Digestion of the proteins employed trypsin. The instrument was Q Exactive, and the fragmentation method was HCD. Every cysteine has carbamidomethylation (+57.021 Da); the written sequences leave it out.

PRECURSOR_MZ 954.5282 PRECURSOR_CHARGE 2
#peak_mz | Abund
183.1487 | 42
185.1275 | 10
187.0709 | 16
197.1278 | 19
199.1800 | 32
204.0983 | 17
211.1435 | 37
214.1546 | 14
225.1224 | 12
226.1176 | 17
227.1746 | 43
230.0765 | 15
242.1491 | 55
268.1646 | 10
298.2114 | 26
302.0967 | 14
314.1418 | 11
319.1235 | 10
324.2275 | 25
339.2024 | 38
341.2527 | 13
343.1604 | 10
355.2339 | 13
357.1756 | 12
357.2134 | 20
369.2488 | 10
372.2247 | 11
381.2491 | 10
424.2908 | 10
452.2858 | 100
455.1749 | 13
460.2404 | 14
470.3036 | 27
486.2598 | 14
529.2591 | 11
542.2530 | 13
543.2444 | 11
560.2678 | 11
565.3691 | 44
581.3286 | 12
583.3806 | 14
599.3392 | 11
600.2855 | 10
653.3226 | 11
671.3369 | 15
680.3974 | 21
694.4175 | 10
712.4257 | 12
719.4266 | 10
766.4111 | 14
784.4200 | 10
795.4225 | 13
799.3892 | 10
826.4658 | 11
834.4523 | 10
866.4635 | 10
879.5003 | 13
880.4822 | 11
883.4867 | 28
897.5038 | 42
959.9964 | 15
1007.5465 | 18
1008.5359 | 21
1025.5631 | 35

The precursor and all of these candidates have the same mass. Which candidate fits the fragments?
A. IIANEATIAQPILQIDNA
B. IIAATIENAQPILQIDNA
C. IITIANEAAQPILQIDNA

The answer is IIAATIENAQPILQIDNA, option B.

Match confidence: near certain, 99%
Fragment annotation:
b5-H2O: 452.2858
int(LQ): 242.1491
b6-H2O: 565.3691
b2: 227.1746
int(PI-CO): 183.1487
b9: 897.5038
int(QPI): 339.2024
int(PI): 211.1435
b10: 1025.5631
a2: 199.1800
y8: 883.4867
b5: 470.3036
b3: 298.2114
int(PIL): 324.2275
b10-NH3: 1008.5359
int(PILQID): 680.3974
int(IAAT): 357.2134
b10-H2O: 1007.5465
y2: 204.0983
int(QP): 226.1176
y2-NH3: 187.0709
int(DN): 230.0765
b6: 583.3806
int(LQ-CO): 214.1546
y3-NH3: 302.0967
b9-H2O: 879.5003
int(ILQ): 355.2339
a4: 341.2527
y5-H2O: 542.2530
b7: 712.4257
int(IEN): 357.1756
b8: 826.4658
y5-NH3: 543.2444
b9-NH3: 880.4822
y5: 560.2678
y3: 319.1235
int(IA): 185.1275
b4: 369.2488
b7-H2O: 694.4175
int(IDN): 343.1604
y8-NH3: 866.4635